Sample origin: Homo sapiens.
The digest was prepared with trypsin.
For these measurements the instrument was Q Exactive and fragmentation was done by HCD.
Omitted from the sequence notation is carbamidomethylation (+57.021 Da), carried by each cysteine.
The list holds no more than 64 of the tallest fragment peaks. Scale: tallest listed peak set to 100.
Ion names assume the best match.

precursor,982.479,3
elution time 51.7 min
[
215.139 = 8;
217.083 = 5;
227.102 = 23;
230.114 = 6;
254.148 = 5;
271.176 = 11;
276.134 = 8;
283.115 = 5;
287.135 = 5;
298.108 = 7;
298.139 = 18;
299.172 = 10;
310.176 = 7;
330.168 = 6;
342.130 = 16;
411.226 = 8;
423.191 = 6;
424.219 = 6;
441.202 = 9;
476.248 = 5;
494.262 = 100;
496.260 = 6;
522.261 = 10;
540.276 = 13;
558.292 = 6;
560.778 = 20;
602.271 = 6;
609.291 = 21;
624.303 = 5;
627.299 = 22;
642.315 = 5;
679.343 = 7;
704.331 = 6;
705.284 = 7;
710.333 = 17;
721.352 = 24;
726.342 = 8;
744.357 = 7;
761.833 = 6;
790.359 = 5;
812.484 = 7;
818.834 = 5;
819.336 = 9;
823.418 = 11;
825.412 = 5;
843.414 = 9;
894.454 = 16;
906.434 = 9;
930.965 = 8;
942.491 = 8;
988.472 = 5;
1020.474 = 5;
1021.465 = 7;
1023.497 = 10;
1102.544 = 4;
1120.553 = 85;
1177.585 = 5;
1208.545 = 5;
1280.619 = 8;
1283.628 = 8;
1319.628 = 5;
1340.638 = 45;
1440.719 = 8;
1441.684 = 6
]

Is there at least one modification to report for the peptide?
Nope.

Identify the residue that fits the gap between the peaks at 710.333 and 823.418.
They sit 113.085 apart, and that matches leucine or isoleucine (L/I) (residue mass 113.084).

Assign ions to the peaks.
* 310.176 = y(2)
* 494.262 = y(4)
* 609.291 = y(5)
* 710.333 = y(6)
* 823.418 = y(7)
* 894.454 = y(8)
* 1023.497 = y(9)
* 1120.553 = y(10)
* 560.778 = y(10)^2
* 1283.628 = y(11)
* 642.315 = y(11)^2
* 1340.638 = y(12)
* 1280.619 = y(24)^2
* 299.172 = b(4)
* 558.292 = b(7)
* 744.357 = b(9)
* 843.414 = b(10)
* 942.491 = b(11)
* 476.248 = y(4)-H2O
* 1102.544 = y(10)-H2O
* 540.276 = b(7)-H2O
* 726.342 = b(9)-H2O
* 825.412 = b(10)-H2O
* 271.176 = a(4)
* 215.139 = int. LT
* 217.083 = int. TD
* 227.102 = int. PE
* 230.114 = int. QT
* 276.134 = int. FQ
* 287.135 = int. QTG
* 298.139 = int. PEA
* 330.168 = int. LTD
* 411.226 = int. PEAL
* 627.299 = int. PEALTD

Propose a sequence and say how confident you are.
{"GAAVSTAGEVVFQTGMVGYPEALTDPSYK": "secure"}

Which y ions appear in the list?
y2, y4, y5, y6, y7, y8, y9, y10, y11, y12 and y24.

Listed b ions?
b4, b7, b9, b10 and b11.